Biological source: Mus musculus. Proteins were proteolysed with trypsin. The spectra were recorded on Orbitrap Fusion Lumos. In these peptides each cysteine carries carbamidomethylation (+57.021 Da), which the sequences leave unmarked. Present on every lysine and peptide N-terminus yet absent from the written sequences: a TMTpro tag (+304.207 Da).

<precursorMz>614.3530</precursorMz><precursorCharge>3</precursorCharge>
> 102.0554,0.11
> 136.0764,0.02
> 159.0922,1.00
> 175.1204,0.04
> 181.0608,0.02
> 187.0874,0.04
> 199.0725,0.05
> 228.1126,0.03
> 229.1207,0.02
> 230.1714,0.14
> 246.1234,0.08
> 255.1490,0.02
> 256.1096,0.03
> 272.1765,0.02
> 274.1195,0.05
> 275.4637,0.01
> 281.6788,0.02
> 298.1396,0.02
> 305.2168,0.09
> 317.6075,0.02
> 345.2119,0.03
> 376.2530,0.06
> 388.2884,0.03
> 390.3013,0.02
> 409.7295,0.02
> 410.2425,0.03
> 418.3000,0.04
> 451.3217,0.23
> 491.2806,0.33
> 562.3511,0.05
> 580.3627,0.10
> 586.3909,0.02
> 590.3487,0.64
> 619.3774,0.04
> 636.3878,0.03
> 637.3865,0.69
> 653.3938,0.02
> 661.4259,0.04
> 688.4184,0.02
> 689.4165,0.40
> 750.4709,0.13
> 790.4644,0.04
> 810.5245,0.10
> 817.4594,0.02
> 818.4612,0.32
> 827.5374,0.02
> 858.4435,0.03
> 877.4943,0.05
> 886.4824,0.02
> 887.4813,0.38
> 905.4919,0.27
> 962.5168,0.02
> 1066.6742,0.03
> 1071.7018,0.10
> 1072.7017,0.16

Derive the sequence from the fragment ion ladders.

For precursor m/z 614.3530 and charge 3+: neutral mass 1840.037 Da.

The y series goes from the C-terminus, and its starting value is water plus a proton (19.018):
y1 451.3217: +432.3039 = K(+304.21)
y2 580.3627: +129.0410 = E
y3 637.3865: +57.0238 = G
y4 750.4709: +113.0844 = L/I
Remaining mass between the last y ion and MH+: 1090.57 = an unread stretch

b ions read from the N-terminal end; the starting point is a proton (1.007):
b1 376.2530: +375.2457 = A with the terminal +304.21
b2 491.2806: +115.0276 = D
b3 590.3487: +99.0681 = V
b4 689.4165: +99.0678 = V
b5 818.4612: +129.0447 = E
b6 905.4919: +87.0307 = S

Given the precursor mass, the b ion at 905.4919 and the y ion at 750.4709 break bonds that are 186.09 apart: W

The peptide comes out as ADVVESWIGEK, calculated mass 1840.023 Da. These steps cannot tell L from I.

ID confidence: 0.99
Matched peaks: 451.32 = y1 +K | 580.36 = y2 +E | 637.39 = y3 +G | 750.47 = y4 +I | 376.25 = b1 +A | 491.28 = b2 +D | 590.35 = b3 +V | 689.42 = b4 +V | 818.46 = b5 +E | 905.49 = b6 +S | 281.68 = y2-H2O++ | 619.38 = y3-H2O | 887.48 = b6-H2O | 562.35 = a3 | 661.43 = a4 | 790.46 = a5 | 877.49 = a6 | 229.12 = int. VE | 246.12 = int. SW-CO | 256.11 = int. SW-H2O | 274.12 = int. SW | 102.06 = E immonium | 159.09 = W immonium | 305.22 = whole tag